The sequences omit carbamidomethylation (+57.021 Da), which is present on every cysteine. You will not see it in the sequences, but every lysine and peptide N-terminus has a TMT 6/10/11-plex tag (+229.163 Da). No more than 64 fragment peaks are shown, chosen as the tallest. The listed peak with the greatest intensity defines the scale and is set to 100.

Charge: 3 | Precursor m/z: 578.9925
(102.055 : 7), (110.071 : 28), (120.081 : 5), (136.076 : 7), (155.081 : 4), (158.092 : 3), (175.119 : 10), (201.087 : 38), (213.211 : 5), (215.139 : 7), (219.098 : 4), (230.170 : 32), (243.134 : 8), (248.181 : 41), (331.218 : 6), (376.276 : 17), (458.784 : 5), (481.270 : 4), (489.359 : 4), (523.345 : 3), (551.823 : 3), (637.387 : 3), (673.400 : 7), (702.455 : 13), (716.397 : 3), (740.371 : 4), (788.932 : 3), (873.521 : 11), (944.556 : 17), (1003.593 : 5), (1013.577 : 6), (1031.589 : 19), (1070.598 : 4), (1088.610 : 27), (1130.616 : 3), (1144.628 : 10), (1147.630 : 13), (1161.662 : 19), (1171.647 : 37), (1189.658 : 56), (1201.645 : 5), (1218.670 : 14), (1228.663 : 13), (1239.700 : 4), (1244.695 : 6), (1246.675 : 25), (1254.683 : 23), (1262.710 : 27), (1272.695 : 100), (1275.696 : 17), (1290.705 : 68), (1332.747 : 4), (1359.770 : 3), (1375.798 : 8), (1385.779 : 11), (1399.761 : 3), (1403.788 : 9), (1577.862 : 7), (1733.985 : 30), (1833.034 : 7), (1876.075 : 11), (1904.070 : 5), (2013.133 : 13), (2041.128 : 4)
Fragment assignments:
ion	m/z
y2	219.10
b2	702.46
b4	873.52
b5	944.56
b6	1031.59
b7	1088.61
b8	1189.66
b9	1290.71
b10	1403.79
y2-H2O	201.09
b6-H2O	1013.58
b7-H2O	1070.60
b8-H2O	1171.65
b9-H2O	1272.70
b10-H2O	1385.78
a6	1003.59
a8	1161.66
a9	1262.71
a10	1375.80
TL internal	215.14
LE internal	243.13
immonium E	102.06
cleaved tag	230.17
Matches: {"KDGNASGTTLLEA": "99%"}
Modifications: only the fixed ones; Formula: C68[13C]8H129N17[15N]2O26; Explained intensity: 58%; Backbone bonds with an ion: 9 of 12; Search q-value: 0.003

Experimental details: organism=Homo sapiens. Experimental condition: material: esophageal biopsy; multiplexed: Barrett's esophagus, paired adjacent normal and non-Barrett's control biopsies. The peptides come from proteins digested with trypsin. MS used: Q Exactive HF-X. The software merged each recognised isotope cluster into one peak at charge 1.